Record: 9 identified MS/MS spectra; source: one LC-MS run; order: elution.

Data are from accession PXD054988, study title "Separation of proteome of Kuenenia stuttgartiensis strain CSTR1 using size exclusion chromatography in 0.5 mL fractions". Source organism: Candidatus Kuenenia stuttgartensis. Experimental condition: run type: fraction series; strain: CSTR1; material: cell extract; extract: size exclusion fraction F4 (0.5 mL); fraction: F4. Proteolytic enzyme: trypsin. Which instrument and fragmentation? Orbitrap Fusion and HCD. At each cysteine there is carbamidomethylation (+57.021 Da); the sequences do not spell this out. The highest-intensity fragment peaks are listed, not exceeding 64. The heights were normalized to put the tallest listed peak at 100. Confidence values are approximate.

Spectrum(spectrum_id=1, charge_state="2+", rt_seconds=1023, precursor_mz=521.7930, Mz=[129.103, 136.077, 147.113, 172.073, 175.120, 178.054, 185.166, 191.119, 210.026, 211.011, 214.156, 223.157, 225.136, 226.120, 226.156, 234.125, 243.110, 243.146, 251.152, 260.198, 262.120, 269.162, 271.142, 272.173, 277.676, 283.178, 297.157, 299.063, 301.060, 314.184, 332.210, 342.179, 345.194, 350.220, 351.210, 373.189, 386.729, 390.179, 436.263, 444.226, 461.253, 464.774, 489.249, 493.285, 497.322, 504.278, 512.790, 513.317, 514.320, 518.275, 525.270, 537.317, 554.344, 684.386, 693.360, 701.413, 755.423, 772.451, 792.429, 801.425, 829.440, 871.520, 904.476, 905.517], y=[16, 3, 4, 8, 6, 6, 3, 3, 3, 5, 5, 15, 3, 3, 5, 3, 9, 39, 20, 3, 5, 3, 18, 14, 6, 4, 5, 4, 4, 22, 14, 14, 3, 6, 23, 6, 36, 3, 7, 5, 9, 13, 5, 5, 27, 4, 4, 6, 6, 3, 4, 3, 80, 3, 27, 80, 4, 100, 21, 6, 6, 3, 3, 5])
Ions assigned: y7 at 772.45, y5 at 554.34, y6 at 701.41, a4 at 243.15, y7²⁺ at 386.73, y4 at 497.32, y6²⁺ at 351.21, a5 at 314.18, b4 at 271.14, y2 at 272.17, b5 at 342.18, y9²⁺ at 464.77, a6 at 461.25, b3 at 172.07, y8²⁺ at 436.26, y5²⁺ at 277.68, y1 at 175.12, AFGP internal at 373.19, PK internal at 226.16, y10²⁺ at 493.29, b6 at 489.25, y7-NH3 at 755.42, p-H2O²⁺ at 512.79, GPK internal at 283.18, y6-NH3 at 684.39, y5-NH3 at 537.32, y5-NH3²⁺ at 269.16, y8 at 871.52
Best match: GGGVAFGPKPR
Confidence in the match: confident, 99%
Intensity explained: 69% | Bond coverage: 9 of 10 | Measured neutral mass: 1041.571 Da

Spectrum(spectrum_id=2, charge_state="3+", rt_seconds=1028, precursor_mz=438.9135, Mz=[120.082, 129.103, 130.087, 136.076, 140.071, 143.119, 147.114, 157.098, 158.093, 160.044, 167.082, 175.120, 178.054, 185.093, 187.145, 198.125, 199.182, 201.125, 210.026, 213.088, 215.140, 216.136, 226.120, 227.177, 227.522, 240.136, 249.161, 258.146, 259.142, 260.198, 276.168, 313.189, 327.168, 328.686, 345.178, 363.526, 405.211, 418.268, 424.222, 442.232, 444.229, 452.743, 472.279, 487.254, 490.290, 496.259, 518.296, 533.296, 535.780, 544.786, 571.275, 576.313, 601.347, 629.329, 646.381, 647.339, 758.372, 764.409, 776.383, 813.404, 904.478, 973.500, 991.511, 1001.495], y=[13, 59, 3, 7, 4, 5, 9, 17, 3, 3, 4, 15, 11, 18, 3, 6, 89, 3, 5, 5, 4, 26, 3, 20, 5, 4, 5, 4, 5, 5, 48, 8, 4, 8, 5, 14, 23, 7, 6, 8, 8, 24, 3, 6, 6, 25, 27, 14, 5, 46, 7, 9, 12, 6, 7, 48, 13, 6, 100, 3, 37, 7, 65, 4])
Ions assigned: y6 at 776.38, a2 at 199.18, y8 at 991.51, y5 at 647.34, y2 at 276.17, y9²⁺ at 544.79, y7 at 904.48, y4 at 518.30, SK internal at 216.14, y8²⁺ at 496.26, y7²⁺ at 452.74, y3 at 405.21, b2 at 227.18, PS internal at 185.09, PS-CO internal at 157.10, y1 at 175.12, y9³⁺ at 363.53, y6-H2O at 758.37, PSK internal at 313.19, PSKE internal at 442.23, y7-NH3²⁺ at 444.23, y8-H2O at 973.50, PSKEE internal at 571.28, y8-H2O²⁺ at 487.25, SK-H2O internal at 198.13, y5-H2O at 629.33, y9-H2O²⁺ at 535.78, y2-NH3 at 259.14, SKE internal at 345.18, KE internal at 258.15, SKE-H2O internal at 327.17, KE-H2O internal at 240.14, PS-H2O internal at 167.08, y1-NH3 at 158.09
Best match: ILPSKEEIETR
Confidence in the match: confident, 99%
Intensity explained: 76% | Bond coverage: 9 of 10 | Measured neutral mass: 1313.719 Da

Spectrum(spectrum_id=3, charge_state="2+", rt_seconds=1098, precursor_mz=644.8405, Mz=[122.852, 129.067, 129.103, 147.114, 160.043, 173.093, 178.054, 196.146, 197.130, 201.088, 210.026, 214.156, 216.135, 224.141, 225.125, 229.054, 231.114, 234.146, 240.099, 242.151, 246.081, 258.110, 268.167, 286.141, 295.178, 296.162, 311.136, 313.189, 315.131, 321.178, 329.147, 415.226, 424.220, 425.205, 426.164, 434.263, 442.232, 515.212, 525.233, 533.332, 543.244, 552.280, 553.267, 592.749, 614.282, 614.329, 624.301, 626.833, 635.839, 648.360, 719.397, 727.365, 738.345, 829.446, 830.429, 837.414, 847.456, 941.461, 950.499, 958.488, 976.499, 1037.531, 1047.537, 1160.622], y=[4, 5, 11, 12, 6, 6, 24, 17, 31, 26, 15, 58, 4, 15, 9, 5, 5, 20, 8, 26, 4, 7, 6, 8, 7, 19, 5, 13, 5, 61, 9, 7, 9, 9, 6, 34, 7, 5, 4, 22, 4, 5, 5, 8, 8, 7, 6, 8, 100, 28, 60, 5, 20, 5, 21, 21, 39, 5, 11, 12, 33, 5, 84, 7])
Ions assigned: p-H2O²⁺ at 635.84, y10 at 1047.54, y3 at 321.18, y7 at 719.40, a2 at 214.16, y8 at 847.46, y4 at 434.26, y9 at 976.50, y6 at 648.36, b2 at 242.15, AE internal at 201.09, y5 at 533.33, y8-NH3 at 830.43, b8-H2O at 837.41, b7-H2O at 738.35, y2 at 234.15, b3-NH3 at 296.16, b2-H2O at 224.14, b3 at 313.19, y9-H2O at 958.49, y1 at 147.11, b9-H2O at 950.50, y1-H2O at 129.10, b4-NH3 at 425.21, b2-NH3 at 225.13, AEQ internal at 329.15, b4-H2O at 424.22, EQ-H2O internal at 240.10, ADV internal at 286.14, y8-H2O²⁺ at 415.23, b3-H2O at 295.18, y11 at 1160.62, b4 at 442.23, EQ internal at 258.11, b6-NH3 at 624.30, AE-CO internal at 173.09, b10-H2O at 1037.53, y8-H2O at 829.45, b5-NH3 at 553.27, AEQ-H2O internal at 311.14, QAD internal at 315.13, b5-H2O at 552.28, y2-H2O at 216.14
Best match: QLAEQADVISSK
Confidence in the match: confident, 99%
Intensity explained: 83% | Bond coverage: 11 of 11 | Measured neutral mass: 1287.666 Da

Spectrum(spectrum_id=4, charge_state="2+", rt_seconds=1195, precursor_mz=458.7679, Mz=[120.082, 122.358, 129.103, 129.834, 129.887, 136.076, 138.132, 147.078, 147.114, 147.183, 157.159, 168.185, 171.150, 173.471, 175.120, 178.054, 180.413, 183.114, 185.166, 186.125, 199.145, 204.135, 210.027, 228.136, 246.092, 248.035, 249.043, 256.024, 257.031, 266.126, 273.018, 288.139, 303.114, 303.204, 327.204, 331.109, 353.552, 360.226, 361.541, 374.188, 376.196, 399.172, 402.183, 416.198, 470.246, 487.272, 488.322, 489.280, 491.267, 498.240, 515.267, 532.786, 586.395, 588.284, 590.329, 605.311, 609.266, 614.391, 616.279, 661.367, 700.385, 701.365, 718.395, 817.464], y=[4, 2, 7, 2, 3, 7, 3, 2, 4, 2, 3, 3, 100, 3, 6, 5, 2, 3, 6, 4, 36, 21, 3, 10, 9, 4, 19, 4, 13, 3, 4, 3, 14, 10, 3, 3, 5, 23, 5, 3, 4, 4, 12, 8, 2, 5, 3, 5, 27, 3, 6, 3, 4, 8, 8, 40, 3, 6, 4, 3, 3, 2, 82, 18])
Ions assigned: a2 at 171.15, y7 at 718.40, y6 at 605.31, b2 at 199.15, y5 at 491.27, y4 at 360.23, y2 at 204.14, y8 at 817.46, NMG internal at 303.11, NMGV internal at 402.18, y3 at 303.20, IN internal at 228.14, NM internal at 246.09, INMG internal at 416.20, y6-NH3 at 588.28, y1-H2O at 129.10, y2-H2O at 186.13, y1 at 147.11, VIN internal at 327.20, MGV internal at 288.14, y7-NH3 at 701.37
Best match: VVINMGVGK
Confidence in the match: confident, 99%
Intensity explained: 70% | Bond coverage: 8 of 8 | Measured neutral mass: 915.521 Da

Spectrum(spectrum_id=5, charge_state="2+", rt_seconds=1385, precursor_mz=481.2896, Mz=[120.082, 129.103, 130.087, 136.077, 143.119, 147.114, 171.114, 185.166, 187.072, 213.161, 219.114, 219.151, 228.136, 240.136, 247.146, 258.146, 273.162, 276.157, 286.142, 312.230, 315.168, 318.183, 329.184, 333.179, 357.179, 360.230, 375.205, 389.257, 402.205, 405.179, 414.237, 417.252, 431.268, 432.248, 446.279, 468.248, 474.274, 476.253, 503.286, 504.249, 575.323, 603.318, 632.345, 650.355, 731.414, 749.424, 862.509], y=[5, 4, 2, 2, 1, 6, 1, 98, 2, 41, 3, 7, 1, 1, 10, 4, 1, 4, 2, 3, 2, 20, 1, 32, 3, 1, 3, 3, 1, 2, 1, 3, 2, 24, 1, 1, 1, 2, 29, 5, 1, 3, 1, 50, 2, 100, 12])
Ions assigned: y7 at 749.42, a2 at 185.17, y6 at 650.36, b2 at 213.16, y3 at 333.18, y5 at 503.29, y4 at 432.25, VFA internal at 318.18, y8 at 862.51, VF internal at 247.15, VF-CO internal at 219.15, y1 at 147.11, immonium F at 120.08, y1-H2O at 129.10, y2 at 276.16, y2-H2O at 258.15, FAVG internal at 375.21, FA internal at 219.11, b3 at 312.23, AVGE internal at 357.18, VFAV internal at 417.25, VGE internal at 286.14, y7-H2O at 731.41, IVFA internal at 431.27, y1-NH3 at 130.09, GE internal at 187.07, y3-H2O at 315.17, IVF internal at 360.23, AV internal at 171.11, AVG internal at 228.14, y6-H2O at 632.35, y4-H2O at 414.24, AV-CO internal at 143.12
Best match: VIVFAVGEK
Confidence in the match: confident, 99%
Intensity explained: 95% | Bond coverage: 8 of 8 | Measured neutral mass: 960.565 Da

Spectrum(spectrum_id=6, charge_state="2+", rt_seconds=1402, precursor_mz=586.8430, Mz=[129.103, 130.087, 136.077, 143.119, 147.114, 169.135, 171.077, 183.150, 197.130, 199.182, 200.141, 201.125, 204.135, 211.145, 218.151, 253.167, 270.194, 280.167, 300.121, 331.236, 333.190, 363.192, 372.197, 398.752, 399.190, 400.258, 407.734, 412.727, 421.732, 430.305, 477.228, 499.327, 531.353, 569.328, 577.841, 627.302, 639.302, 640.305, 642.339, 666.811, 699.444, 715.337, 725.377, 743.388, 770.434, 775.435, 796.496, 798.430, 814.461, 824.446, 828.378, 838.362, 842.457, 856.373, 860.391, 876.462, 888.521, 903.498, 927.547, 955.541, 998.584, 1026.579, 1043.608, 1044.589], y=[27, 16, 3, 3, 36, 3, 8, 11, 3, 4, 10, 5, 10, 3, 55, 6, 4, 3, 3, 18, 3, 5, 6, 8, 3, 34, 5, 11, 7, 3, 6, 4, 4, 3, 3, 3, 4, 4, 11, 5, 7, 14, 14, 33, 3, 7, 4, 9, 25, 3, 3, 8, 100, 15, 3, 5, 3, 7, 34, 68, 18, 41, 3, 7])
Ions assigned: b7 at 842.46, b8 at 955.54, y2 at 218.15, b9 at 1026.58, y1 at 147.11, a8 at 927.55, b6 at 743.39, y1-H2O at 129.10, a7 at 814.46, y3 at 331.24, a9 at 998.58, y1-NH3 at 130.09, b6-H2O at 725.38, b5 at 642.34, b7-H2O²⁺ at 412.73, y2-H2O at 200.14, b7²⁺ at 421.73, y8 at 903.50, b6²⁺ at 372.20, b2-NH3 at 253.17, b6-H2O²⁺ at 363.19, y2-NH3 at 201.13, y5 at 531.35, b2 at 270.19, b7-H2O at 824.45, p-H2O²⁺ at 577.84, y4 at 430.31
Best match: IRGWETVIAK
Confidence in the match: confident, 99%
Intensity explained: 72% | Bond coverage: 6 of 9 | Measured neutral mass: 1171.671 Da

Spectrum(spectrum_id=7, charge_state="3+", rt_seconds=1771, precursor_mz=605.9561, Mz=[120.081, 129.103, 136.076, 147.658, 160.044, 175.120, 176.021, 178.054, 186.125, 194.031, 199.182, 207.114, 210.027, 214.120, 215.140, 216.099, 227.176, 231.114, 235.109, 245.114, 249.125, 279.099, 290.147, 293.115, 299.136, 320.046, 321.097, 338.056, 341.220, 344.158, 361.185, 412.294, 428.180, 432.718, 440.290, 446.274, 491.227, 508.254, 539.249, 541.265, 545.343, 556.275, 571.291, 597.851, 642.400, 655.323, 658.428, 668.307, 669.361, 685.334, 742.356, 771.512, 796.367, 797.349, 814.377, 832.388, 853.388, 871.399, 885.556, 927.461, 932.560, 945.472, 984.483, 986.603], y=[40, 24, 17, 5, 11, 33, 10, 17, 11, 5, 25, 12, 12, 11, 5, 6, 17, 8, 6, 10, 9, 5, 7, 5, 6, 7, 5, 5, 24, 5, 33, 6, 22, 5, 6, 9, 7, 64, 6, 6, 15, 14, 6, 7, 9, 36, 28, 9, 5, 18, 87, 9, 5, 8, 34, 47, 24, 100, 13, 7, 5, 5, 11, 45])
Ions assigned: y7 at 871.40, y6 at 742.36, y4 at 508.25, b7 at 832.39, immonium F at 120.08, y5 at 655.32, b7-H2O at 814.38, y1 at 175.12, y3 at 361.19, y7-H2O at 853.39, PSNE internal at 428.18, b6-H2O at 685.33, SF-CO internal at 207.11, y8 at 984.48, a2 at 249.13, b8-H2O at 927.46, y4-NH3 at 491.23, y2 at 290.15, SF internal at 235.11, PSN internal at 299.14, PSNEI internal at 541.27, b5-H2O at 571.29, y3-NH3 at 344.16, b8 at 945.47
Best match: EFKPSNEIESFFADR
Confidence in the match: confident, 99%
Intensity explained: 58% | Bond coverage: 8 of 14 | Measured neutral mass: 1814.846 Da

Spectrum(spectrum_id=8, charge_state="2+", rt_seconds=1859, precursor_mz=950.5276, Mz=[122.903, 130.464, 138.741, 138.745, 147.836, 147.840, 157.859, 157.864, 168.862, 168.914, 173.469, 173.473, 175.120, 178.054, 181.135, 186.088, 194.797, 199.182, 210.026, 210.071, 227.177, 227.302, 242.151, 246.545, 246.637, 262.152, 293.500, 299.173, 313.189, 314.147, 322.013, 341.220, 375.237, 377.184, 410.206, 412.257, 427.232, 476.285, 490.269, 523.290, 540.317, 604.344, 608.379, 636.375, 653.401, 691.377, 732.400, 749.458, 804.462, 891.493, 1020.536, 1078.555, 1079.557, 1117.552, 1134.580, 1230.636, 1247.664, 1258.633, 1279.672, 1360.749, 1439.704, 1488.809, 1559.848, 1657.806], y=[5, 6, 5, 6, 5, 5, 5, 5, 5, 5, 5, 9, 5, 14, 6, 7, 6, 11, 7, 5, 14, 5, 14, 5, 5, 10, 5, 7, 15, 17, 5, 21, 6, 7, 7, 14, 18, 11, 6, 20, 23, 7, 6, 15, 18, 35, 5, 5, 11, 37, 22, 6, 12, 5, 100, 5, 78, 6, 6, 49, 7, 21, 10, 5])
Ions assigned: y10 at 1134.58, y11 at 1247.66, y12 at 1360.75, y8 at 891.49, y6 at 691.38, b5 at 540.32, y9 at 1020.54, b3 at 341.22, y13 at 1488.81, b5-NH3 at 523.29, LNAQ internal at 427.23, b6 at 653.40, NAQ internal at 314.15, AQL internal at 313.19, b6-NH3 at 636.38, b2 at 227.18, b4 at 412.26, QL internal at 242.15, y4 at 476.29, y7 at 804.46, a2 at 199.18, y14 at 1559.85, y2 at 262.15, NA internal at 186.09, y5 at 604.34, LNA internal at 299.17, y3 at 375.24, b7-NH3 at 749.46, y10-NH3 at 1117.55, y11-NH3 at 1230.64, y1 at 175.12
Best match: ILNAQLINESISQTLSR
Confidence in the match: confident, 99%
Intensity explained: 76% | Bond coverage: 15 of 16 | Measured neutral mass: 1899.041 Da

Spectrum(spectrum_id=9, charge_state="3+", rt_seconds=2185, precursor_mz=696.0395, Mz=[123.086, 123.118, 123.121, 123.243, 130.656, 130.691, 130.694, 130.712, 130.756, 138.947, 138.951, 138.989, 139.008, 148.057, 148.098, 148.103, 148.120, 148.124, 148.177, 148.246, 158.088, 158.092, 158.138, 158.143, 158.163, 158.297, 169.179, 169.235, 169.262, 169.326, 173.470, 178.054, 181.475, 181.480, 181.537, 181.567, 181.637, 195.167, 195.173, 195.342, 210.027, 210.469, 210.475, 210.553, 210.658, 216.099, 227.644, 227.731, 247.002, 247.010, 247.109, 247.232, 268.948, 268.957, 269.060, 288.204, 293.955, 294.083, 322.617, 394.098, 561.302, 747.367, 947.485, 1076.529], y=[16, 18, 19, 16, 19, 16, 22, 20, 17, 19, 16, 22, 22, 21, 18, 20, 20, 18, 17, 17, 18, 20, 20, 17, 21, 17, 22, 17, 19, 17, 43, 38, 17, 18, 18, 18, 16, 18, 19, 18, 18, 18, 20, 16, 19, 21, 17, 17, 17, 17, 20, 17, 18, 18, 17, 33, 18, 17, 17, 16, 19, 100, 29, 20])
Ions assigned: y7 at 747.37, y2 at 288.20, y9 at 947.49, b2 at 216.10, y1-NH3 at 158.09, y10 at 1076.53, y5 at 561.30
Best match: TNAPIVSTIIESLGETGDLR
Confidence in the match: fairly confident, 90%
Intensity explained: 18% | Bond coverage: 6 of 19 | Measured neutral mass: 2085.097 Da